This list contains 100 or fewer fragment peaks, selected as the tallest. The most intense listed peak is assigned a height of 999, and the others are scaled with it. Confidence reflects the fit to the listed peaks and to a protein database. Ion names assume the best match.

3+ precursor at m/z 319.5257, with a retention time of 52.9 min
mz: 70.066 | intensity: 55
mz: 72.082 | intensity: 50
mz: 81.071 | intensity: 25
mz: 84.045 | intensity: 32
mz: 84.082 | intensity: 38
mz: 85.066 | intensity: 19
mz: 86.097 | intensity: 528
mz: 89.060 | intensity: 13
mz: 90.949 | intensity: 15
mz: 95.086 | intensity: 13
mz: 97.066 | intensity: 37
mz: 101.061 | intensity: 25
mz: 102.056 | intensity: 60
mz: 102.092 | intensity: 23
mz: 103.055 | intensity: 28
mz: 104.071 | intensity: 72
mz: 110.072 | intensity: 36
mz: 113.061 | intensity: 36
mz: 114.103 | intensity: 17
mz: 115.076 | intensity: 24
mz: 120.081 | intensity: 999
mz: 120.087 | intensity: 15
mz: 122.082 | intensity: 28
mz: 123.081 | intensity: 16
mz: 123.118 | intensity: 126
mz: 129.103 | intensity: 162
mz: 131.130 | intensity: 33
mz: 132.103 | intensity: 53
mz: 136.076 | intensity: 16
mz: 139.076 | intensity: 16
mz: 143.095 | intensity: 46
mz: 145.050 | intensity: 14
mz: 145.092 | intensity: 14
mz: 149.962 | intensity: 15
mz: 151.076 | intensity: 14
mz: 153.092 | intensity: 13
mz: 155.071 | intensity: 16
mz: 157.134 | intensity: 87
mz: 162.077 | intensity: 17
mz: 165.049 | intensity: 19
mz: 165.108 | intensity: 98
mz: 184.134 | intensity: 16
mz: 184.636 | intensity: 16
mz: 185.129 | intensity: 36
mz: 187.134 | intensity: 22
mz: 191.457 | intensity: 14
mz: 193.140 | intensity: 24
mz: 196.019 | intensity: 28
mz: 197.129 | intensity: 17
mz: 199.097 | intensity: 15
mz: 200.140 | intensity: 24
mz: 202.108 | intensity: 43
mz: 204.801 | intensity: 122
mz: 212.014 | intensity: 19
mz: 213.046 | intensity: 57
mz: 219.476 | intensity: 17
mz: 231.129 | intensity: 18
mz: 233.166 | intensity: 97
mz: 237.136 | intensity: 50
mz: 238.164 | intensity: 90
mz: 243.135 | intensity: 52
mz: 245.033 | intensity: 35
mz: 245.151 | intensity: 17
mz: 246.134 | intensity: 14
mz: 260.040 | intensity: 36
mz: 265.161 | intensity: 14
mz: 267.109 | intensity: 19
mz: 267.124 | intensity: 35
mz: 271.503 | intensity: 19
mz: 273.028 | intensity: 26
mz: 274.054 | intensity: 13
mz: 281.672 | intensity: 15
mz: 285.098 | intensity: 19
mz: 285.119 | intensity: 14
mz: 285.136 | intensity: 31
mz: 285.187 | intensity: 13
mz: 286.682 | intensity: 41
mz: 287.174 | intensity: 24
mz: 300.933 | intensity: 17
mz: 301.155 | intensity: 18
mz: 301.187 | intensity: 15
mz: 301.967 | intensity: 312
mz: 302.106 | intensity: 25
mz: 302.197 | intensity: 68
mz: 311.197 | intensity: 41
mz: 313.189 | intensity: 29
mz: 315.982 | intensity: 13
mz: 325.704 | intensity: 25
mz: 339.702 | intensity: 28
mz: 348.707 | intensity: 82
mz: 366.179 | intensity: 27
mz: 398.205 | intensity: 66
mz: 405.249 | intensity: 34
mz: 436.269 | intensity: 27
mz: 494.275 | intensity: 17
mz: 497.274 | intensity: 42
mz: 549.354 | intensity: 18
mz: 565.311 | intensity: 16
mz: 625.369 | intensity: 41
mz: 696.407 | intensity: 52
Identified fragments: 132.103: y1 | 398.205: y3 | 497.274: y4 | 625.369: y5 | 313.189: y5^2 | 405.249: y7^2 | 243.135: y2-H2O | 233.166: a2 | 157.134: LA-CO internal | 185.129: LA internal | 200.140: AK internal | 237.136: VH internal | 267.109: HE internal | 366.179: VHE internal | 436.269: AKVH internal | 494.275: KVHE internal | 72.082: imm V | 84.045: imm E-H2O | 84.082: imm K-NH3 | 86.097: imm L/I | 102.056: imm E | 110.072: imm H | 120.081: imm F
Possible peptides:
- FLAKVHEL (99%)
Mods: none
Formula: C46H73N11O11
Calculated mass: 955.5491 Da
Error: +6.4 ppm
Order not fixed by the main ion series: L2-A3, H6-E7

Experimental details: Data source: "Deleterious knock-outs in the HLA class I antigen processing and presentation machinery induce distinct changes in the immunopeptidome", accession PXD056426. The sample comes from Homo sapiens. The samples were not digested with a protease. Instrument: Q Exactive HF, HCD.